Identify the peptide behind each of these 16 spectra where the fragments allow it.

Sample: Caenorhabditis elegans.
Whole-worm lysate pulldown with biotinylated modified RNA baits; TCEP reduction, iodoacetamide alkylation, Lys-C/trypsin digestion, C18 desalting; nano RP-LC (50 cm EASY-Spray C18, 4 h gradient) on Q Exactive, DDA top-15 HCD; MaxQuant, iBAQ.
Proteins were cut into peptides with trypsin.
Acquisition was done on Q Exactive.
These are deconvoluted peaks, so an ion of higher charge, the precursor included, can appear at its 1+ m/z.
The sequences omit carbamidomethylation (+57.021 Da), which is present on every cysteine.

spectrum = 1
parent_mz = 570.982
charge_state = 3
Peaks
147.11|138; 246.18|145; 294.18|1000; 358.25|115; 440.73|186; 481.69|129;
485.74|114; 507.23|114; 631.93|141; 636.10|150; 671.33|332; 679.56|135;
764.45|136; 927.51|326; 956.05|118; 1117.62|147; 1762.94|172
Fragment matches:
671.33 b6+
927.51 y7+
246.18 y2+
147.11 y1+
764.45 y6+
Best match: KVDVDNIYEYLLVK [highly likely, 90%]
Chemical formula: C80H127N17O24 | Species: Caenorhabditis elegans

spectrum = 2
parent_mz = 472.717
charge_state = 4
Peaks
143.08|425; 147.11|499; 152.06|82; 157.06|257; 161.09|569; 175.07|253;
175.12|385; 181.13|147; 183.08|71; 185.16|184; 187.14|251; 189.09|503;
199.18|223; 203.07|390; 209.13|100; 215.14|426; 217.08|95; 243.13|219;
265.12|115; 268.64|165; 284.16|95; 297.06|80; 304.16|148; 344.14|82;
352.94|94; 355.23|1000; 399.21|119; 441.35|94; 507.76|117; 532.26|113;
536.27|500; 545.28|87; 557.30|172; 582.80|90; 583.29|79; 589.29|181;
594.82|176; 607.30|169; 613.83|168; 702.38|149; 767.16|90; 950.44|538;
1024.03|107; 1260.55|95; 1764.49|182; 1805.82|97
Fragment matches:
950.44 y8+
536.27 y4+
203.07 b2+
175.12 y1+
175.07 a2+
589.29 y5-H2O+
607.30 y5+
268.64 y4++
702.38 y6-H2O+
304.16 y5++
399.21 y3+
532.26 y9++
582.80 y10++
344.14 internal IDD
Best match: SDEYQTTIDDLAHSHR [almost certain, 99%]
Chemical formula: C78H118N24O31 | Species: Caenorhabditis elegans

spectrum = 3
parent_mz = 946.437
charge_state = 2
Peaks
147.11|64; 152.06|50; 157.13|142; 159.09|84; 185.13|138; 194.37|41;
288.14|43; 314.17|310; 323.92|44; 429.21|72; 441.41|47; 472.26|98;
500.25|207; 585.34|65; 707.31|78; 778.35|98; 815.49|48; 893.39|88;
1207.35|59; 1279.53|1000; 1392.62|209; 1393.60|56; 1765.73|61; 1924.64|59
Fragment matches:
1279.53 y12+
314.17 b3+
1392.62 y13+
500.25 b4+
157.13 a2+
185.13 b2+
472.26 a4+
778.35 y7+
893.39 y8+
159.09 immonium W
707.31 y6+
429.21 internal IEW
147.11 y1+
Best match: AIEWLGSNQDASTEENK [almost certain, 99%]
Chemical formula: C79H122N22O32 | Species: Caenorhabditis elegans

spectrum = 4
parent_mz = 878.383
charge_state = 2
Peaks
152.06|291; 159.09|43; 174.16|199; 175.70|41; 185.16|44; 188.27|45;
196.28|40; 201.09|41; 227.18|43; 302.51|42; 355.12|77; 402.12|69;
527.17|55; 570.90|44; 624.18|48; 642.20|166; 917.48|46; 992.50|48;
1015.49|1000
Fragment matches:
1015.49 y9+
642.20 b6+
355.12 b3+
402.12 internal NGDD
527.17 b5+
624.18 b6-H2O+
201.09 internal AE
Best match: [-17.0265]-QENGDDVPDDEIAEVK [highly likely, 90%]
Chemical formula: C72H110N18O33 | Species: Caenorhabditis elegans

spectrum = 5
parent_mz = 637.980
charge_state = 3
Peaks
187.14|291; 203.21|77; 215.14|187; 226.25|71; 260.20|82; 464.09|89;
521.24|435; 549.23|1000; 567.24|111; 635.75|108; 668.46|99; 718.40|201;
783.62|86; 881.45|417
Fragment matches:
881.45 y7+
187.14 a2+
718.40 y6+
215.14 b2+
260.20 y2+
Best match: TLEGECEVLYTVEEIK [highly likely, 90%]
Chemical formula: C83H134N18O31S | Species: Caenorhabditis elegans

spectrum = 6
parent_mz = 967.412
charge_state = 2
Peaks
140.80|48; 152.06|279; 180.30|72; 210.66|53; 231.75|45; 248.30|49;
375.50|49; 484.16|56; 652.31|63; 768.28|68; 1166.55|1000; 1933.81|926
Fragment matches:
1166.55 y9+
1933.81 precursor+
768.28 b7+
652.31 y10++
484.16 b5-H2O+
Best match: [+42.0106]-ADDTGEHPVCFNCTLR [about even, 60%]

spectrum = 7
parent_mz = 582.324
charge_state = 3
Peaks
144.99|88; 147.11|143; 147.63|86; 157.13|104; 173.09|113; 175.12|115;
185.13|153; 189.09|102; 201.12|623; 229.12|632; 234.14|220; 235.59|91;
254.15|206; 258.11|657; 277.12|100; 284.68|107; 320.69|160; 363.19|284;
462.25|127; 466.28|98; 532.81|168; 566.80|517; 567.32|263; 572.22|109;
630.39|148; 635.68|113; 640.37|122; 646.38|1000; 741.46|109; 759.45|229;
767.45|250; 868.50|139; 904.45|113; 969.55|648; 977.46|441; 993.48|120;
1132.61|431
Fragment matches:
969.55 y9+
229.12 b2+
201.12 a2+
566.80 y10++
1132.61 y10+
767.45 y7+
630.39 y6+
868.50 y8+
175.12 y1+
Best match: LDIATVYTTHATLLGR [highly likely, 90%]
Chemical formula: C78H129N21O24 | Species: Caenorhabditis elegans

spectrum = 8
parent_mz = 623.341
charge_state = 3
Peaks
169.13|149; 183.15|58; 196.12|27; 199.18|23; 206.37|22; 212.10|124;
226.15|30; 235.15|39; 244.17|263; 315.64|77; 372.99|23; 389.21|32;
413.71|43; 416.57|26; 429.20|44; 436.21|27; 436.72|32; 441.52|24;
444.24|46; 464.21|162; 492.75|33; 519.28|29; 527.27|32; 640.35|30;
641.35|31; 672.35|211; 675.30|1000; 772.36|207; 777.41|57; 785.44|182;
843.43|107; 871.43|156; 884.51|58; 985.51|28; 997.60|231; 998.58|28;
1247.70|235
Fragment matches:
675.30 b5+
244.17 y2+
997.60 y9+
672.35 y6+
772.36 b6+
785.44 y7+
464.21 b3+
871.43 b7+
212.10 internal PN
843.43 a7+
884.51 y8+
444.24 y4+
429.20 internal IDAE
492.75 b8++
226.15 y2-H2O+
436.21 b7++
Best match: RFCPNPVLVIIDAEPK [almost certain, 99%]
Chemical formula: C85H138N22O23S | Species: Caenorhabditis elegans

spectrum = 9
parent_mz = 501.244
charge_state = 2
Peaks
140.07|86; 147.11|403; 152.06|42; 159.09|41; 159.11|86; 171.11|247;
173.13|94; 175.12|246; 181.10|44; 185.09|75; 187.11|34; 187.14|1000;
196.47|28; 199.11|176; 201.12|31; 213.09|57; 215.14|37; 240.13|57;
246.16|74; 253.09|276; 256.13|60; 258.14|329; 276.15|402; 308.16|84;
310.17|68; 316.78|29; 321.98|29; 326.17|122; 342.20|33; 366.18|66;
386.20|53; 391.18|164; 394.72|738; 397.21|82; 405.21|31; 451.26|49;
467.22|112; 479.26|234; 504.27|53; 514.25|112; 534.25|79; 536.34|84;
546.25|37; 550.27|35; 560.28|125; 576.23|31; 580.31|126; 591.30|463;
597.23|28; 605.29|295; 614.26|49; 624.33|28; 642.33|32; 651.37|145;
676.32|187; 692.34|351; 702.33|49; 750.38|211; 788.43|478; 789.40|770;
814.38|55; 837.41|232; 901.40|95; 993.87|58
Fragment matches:
789.40 y7+
591.30 y5+
147.11 y1+
276.15 y2+
692.34 y6+
258.14 y2-H2O+
391.18 y3+
514.25 internal PTSLD
185.09 a2+
213.09 b2+
386.20 y7-H2O++
504.27 y4+
Best match: [-17.0265]-QTPTSLDEK [almost certain, 99%]
Chemical formula: C42H68N10O18 | Species: Caenorhabditis elegans

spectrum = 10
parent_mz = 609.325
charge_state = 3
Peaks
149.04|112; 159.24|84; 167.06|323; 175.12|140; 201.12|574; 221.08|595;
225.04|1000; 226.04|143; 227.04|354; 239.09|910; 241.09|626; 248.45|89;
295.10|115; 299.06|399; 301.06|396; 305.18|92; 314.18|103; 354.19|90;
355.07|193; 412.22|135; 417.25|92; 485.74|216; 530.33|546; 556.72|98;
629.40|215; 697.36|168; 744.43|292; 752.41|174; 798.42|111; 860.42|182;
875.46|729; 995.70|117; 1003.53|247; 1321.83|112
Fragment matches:
875.46 y7+
530.33 y4+
744.43 y6+
1003.53 y8+
629.40 y5+
752.41 b7+
175.12 y1+
412.22 b8++
314.18 b3+
417.25 y3+
Best match: KGQPNLNAQMDVLLER [almost certain, 99%]
Chemical formula: C77H132N24O25S | Species: Caenorhabditis elegans

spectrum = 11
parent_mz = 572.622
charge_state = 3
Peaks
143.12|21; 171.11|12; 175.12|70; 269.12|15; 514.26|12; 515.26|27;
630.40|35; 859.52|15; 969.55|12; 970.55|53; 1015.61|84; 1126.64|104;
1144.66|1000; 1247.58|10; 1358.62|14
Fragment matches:
175.12 y1+
143.12 a2+
1358.62 y11-NH3+
171.11 b2+
1247.58 y10+
Best match: AVVAQFDAHEMITQR [about even, 60%]

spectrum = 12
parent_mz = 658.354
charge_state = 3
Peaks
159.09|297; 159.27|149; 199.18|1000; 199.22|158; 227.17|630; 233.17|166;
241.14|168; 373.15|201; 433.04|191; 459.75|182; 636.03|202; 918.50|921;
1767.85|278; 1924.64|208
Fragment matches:
199.18 a2+
918.50 y8+
227.17 b2+
159.09 immonium W
Best match: LLAWDVDNKPPSVIYSR [about even, 60%]

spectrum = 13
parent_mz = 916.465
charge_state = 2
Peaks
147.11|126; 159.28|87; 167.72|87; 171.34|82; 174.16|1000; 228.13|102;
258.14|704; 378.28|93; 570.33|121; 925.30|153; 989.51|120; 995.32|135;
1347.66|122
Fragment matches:
258.14 b3+
147.11 y1+
1347.66 y10+
570.33 y4+
989.51 y7+
228.13 internal VQ
Best match: SGLVQTEQQYQFLYK [highly likely, 90%]
Chemical formula: C84H126N20O26 | Species: Caenorhabditis elegans

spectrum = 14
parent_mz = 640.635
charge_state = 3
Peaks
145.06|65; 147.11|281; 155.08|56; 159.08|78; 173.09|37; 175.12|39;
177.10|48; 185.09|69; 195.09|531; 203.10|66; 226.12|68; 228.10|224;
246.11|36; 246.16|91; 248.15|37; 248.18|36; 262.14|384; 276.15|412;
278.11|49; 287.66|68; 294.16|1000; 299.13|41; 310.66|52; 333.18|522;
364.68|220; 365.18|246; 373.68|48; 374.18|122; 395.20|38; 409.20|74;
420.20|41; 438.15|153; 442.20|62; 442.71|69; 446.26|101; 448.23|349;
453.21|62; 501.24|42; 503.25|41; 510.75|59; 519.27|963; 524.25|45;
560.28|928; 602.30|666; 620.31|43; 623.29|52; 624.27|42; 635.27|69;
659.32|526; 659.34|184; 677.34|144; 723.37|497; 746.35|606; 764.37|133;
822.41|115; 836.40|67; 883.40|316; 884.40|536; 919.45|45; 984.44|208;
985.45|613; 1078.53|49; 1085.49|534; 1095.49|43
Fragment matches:
294.16 b3+
519.27 b6+
602.30 b7-H2O+
746.35 b9-H2O+
1085.49 y9+
195.09 b2+
659.32 b8-H2O+
333.18 y3+
723.37 y6+
276.15 b3-H2O+
262.14 y2+
448.23 b5+
883.40 y7+
147.11 y1+
228.10 internal TGS-H2O
984.44 y8+
438.15 internal CYN
677.34 b8+
764.37 b9+
446.26 y4+
159.08 internal TG
409.20 b10-H2O++
185.09 internal TT-H2O
226.12 internal PGA
203.10 internal TT
145.06 internal GS
442.20 y7++
155.08 internal PG
310.66 b7++
278.11 internal YN
373.68 b9-H2O++
620.31 b7+
173.09 internal AT
246.11 internal TGS
Best match: HGVPGATGSATTCYNIADK [almost certain, 99%]
Chemical formula: C80H126N24O29S | Species: Caenorhabditis elegans

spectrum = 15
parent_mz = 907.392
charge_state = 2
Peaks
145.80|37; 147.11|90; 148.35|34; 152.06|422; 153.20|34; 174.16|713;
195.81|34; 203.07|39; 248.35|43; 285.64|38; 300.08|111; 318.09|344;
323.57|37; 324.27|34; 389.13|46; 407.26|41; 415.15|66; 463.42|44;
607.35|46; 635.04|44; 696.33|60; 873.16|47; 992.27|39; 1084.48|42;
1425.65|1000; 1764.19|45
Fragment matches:
1425.65 y12+
318.09 b3+
300.08 b3-H2O+
147.11 y1+
415.15 internal PDSD
389.13 b4+
607.35 y5+
407.26 y3+
203.07 b2+
Best match: DSDAPDSDQEFEAFIK [highly likely, 90%]
Chemical formula: C78H112N18O32 | Species: Caenorhabditis elegans

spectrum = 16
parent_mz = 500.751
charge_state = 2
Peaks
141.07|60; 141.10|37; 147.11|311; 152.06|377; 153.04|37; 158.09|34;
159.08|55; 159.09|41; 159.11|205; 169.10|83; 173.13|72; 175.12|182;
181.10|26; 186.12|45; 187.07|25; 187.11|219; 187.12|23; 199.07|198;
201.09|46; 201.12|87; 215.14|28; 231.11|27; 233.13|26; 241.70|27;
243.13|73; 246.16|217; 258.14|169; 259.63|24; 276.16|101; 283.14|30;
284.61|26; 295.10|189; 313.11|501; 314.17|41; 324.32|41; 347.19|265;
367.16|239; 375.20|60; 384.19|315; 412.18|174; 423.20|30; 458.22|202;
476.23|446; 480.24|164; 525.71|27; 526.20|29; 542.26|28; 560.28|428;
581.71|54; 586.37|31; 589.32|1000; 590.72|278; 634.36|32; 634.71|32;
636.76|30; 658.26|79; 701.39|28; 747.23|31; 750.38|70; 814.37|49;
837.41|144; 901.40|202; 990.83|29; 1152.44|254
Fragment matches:
589.32 y5+
313.11 b3+
476.23 y4+
384.19 a4+
147.11 y1+
347.19 y3+
458.22 y4-H2O+
199.07 b2+
295.10 b3-H2O+
412.18 b4+
258.14 y2-H2O+
276.16 y2+
243.13 internal IE
201.09 internal EA
314.17 internal IEA
215.14 internal IE-CO
Best match: [-17.0265]-QSNVIEAEK [almost certain, 99%]
Chemical formula: C42H69N11O17 | Species: Caenorhabditis elegans